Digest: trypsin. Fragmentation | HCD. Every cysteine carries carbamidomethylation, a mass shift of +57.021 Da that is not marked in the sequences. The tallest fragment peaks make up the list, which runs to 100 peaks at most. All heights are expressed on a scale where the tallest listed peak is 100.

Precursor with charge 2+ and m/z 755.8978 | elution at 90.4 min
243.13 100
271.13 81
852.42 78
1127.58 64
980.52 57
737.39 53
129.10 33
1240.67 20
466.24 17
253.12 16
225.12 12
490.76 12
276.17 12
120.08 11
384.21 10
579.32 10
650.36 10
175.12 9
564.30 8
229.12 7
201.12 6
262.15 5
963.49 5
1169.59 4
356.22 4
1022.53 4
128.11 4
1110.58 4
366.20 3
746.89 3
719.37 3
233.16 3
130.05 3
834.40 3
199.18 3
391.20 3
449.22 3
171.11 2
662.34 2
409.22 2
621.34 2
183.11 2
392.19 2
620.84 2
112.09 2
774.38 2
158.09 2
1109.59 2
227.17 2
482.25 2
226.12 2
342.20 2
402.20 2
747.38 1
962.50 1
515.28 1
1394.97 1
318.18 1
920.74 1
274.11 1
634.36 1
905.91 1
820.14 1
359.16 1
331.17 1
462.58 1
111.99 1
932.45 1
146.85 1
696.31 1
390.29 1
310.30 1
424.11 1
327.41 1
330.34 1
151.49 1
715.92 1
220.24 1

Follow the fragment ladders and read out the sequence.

In neutral form, the 2+ precursor at m/z 755.8978 has a mass of 1509.781 Da.

The y ions, taken from the C-terminus, build up from water plus a proton (19.018):
y1 175.12: +156.10 = R
y2 262.15: +87.03 = S
y3 409.22: +147.07 = F
y4 466.24: +57.02 = G
y5 579.32: +113.08 = L/I
y6 650.36: +71.04 = A
y7 737.39: +87.03 = S
y8 852.42: +115.03 = D
y9 980.52: +128.10 = K
y10 1127.58: +147.06 = F
y11 1240.67: +113.09 = L/I
Subtract the last y ion from the whole peptide (MH+): 270.12 = a gap, left open

Series: b; read from: N-terminus; start: a proton (1.007):
b(n) 271.13: +270.12 = a gap, left open
b(n) 384.21: +113.08 = L/I

Partial sequence: <270.12>LFKDSALGFSR. L is written for L/I.

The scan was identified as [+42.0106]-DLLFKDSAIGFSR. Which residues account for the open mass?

- [+42.0106]-DL: calculated 270.122, observed 270.12
The whole peptide comes to 1509.783 Da, against 1509.781 measured.

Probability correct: 0.99
What each peak is: [(112.09, "immonium R-NH3"), (120.08, "immonium F"), (130.05, "a(1)"), (158.09, "y(1)-NH3"), (171.11, "internal IG"), (175.12, "y(1)"), (199.18, "internal LL-CO"), (227.17, "internal LL"), (243.13, "a(2)"), (253.12, "b(2)-H2O"), (262.15, "y(2)"), (271.13, "b(2)"), (276.17, "internal FK"), (318.18, "internal IGF"), (356.22, "a(3)"), (366.20, "b(3)-H2O"), (384.21, "b(3)"), (391.20, "internal FKD"), (392.19, "y(3)-NH3"), (402.20, "internal KDSA"), (409.22, "y(3)"), (449.22, "y(4)-NH3"), (466.24, "y(4)"), (482.25, "y(9)-NH3^2"), (490.76, "y(9)^2"), (564.30, "y(10)^2"), (579.32, "y(5)"), (620.84, "y(11)^2"), (650.36, "y(6)"), (737.39, "y(7)"), (746.89, "precursor-H2O^2"), (747.38, "precursor-NH3^2"), (834.40, "y(8)-H2O"), (852.42, "y(8)"), (962.50, "y(9)-H2O"), (963.49, "y(9)-NH3"), (980.52, "y(9)"), (1127.58, "y(10)"), (1240.67, "y(11)")]